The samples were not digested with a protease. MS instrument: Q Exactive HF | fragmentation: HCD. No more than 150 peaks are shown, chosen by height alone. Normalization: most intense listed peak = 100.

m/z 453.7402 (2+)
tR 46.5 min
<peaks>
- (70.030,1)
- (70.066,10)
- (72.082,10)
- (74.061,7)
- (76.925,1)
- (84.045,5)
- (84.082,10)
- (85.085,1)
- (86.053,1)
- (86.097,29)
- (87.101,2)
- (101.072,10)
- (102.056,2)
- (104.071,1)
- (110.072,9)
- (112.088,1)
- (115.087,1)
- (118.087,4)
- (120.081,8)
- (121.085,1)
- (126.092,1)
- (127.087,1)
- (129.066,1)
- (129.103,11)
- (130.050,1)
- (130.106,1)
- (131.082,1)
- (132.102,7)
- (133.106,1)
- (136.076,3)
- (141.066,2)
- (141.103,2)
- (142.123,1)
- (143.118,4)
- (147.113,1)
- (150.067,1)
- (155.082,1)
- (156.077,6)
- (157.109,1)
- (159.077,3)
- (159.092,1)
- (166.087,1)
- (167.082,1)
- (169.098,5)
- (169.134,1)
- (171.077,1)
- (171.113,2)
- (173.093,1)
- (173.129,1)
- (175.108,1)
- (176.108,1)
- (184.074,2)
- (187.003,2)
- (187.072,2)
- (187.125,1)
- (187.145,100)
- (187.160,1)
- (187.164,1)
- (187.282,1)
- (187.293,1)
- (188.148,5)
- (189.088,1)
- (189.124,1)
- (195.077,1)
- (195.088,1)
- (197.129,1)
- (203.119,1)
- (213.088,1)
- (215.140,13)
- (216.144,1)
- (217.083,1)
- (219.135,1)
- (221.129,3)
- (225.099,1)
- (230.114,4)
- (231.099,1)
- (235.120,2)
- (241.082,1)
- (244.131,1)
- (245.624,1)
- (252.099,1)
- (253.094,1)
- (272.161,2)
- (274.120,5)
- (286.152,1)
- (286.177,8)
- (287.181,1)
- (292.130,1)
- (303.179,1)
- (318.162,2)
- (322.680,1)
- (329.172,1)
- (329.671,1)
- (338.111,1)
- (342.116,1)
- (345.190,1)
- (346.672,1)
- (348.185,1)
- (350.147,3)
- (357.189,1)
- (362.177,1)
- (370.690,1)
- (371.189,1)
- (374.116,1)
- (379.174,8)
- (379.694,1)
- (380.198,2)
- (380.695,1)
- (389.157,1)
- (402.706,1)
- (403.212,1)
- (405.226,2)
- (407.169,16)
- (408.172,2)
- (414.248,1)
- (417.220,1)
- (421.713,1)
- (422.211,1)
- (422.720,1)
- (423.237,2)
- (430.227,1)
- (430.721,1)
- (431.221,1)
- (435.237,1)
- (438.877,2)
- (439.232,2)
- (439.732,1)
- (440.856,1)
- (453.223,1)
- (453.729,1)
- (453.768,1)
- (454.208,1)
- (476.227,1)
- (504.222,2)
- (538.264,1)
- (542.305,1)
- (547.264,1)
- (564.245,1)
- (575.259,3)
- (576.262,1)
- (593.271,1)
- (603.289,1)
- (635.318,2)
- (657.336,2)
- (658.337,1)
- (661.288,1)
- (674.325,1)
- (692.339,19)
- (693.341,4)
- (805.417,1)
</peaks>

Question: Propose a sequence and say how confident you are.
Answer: TLGPDHPAV
How sure: 0.99

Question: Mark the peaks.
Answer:
a2 187.145
imm. L/I 86.097
y7 692.339
internal GPDH 407.169
b2 215.140
imm. P 70.066
imm. V 72.082
imm. H 110.072
y3 286.177
a1 74.061
internal PA 169.098
y7 M+1 693.341
y1 118.087
internal PDH 350.147
imm. L/I M+1 87.101
y4-H2O 405.226
y4 423.237
y6^2 318.162
internal GPDH M+1 408.172
y6 635.318
internal HP 235.120
y2-H2O 171.113
b3 272.161
internal PA-CO 141.103
y7-H2O 674.325
internal GP-CO 127.087
internal GP 155.082
b2 M+1 216.144
y2 189.124
y8^2 403.212
y7^2 346.672
b2-H2O 197.129
y3 M+1 287.181
y8 805.417
internal PD 213.088
internal DH 253.094
b6-H2O 603.289
internal DH-CO 225.099
y5 538.264

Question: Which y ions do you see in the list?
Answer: y1, y2, y3, y4, y5, y6, y7 and y8.

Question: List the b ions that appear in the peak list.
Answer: b2 and b3.

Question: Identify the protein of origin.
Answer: Kinesin light chain 4 (KLC4, Q9NSK0), residues 286 to 294.

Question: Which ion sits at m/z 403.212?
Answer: Peak at m/z 403.212, assigned y8^2: the last 8 residues (LGPDHPAV), charge 2+.